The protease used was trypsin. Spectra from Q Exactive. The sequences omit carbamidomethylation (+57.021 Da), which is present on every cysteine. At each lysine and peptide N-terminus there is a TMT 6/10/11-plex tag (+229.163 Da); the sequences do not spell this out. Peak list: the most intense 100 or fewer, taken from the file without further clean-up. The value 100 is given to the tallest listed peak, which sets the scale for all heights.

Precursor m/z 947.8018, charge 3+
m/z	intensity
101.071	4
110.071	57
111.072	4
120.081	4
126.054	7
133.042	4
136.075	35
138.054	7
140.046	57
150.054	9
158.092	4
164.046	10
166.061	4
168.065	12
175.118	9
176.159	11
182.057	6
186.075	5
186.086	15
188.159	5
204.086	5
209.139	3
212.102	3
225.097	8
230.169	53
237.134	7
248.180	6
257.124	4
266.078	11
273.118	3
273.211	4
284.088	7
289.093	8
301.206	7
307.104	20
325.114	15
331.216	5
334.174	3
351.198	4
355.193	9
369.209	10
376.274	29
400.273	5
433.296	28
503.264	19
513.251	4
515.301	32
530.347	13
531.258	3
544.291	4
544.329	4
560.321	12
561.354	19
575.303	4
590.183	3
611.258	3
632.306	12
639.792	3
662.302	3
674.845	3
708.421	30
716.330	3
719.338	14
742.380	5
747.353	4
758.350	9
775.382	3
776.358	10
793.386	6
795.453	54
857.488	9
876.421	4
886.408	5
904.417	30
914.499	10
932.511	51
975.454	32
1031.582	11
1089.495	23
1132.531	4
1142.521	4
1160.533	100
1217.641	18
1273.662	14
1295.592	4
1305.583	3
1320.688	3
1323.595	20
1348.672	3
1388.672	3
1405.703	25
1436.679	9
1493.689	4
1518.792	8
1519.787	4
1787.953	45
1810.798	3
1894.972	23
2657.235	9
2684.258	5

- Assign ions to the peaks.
    376.274 y1
  433.296 y2
  561.354 y3
  708.421 y4
  795.453 y5
  932.511 y6
  1031.582 y7
  1217.641 y9
  1348.672 y10
  674.845 y10^2
  1405.703 y11
  1518.792 y12
  331.216 b1
  503.264 b3
  632.306 b4
  719.338 b5
  776.358 b6
  904.417 b7
  975.454 b8
  1089.495 b9
  1160.533 b10
  1323.595 b11
  1436.679 b12
  1493.689 b13
  1810.798 b16
  544.329 y3-NH3
  914.499 y6-H2O
  1388.672 y11-NH3
  758.350 b6-H2O
  886.408 b7-H2O
  1142.521 b10-H2O
  1305.583 b11-H2O
  876.421 a7
  1132.531 a10
  1295.592 a11
  158.092 internal GQ-CO
  186.086 internal GQ
  209.139 internal VH-CO
  225.097 internal HS
  237.134 internal VH
  257.124 internal GQA
  273.118 internal SGQ
  334.174 internal YLG
  101.071 imm Q
  110.071 imm H
  120.081 imm F
  136.075 imm Y
  230.169 cleaved tag
  1519.787 y12 isotope

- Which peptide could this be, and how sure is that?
  TGDESGQANAYLGMGEVHSFQGK, 0.99

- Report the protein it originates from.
  Uncharacterized protein (NEMVEDRAFT_v1g201621, A7RSV3), residues 260 to 282.

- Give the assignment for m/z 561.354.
  Assignment for m/z 561.354: y3, i.e. the last 3 residues (QGK), charge 1+.

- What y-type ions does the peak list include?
  y1, y2, y3, y4, y5, y6, y7, y9, y10, y11 and y12.

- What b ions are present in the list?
  b1, b3, b4, b5, b6, b7, b8, b9, b10, b11, b12, b13 and b16.